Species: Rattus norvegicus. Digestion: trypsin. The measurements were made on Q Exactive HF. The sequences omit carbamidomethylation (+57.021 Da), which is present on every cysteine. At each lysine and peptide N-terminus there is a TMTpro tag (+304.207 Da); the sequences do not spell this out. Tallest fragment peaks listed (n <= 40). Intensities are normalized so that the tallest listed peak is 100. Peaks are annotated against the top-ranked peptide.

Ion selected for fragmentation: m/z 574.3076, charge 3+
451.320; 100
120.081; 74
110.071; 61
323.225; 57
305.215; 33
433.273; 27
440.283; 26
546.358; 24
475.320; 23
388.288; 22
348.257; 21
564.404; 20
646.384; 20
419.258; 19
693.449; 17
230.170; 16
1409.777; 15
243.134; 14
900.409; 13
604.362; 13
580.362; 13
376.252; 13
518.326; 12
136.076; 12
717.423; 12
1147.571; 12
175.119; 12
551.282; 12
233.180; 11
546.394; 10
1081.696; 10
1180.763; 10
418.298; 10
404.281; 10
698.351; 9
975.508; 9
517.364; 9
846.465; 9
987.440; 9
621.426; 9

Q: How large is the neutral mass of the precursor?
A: The expression (m/z − 1.00728) × 3 evaluates to 1719.901 Da.

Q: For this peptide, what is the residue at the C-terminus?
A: Lysine, symbol K.

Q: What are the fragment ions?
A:
451.320  y1
564.404  y2
551.282  b2
698.351  b3
900.409  b5
546.394  y2-H2O
120.081  imm(F)
305.215  cleaved tag

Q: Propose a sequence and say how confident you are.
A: DMFSDEQLK (high, 99%)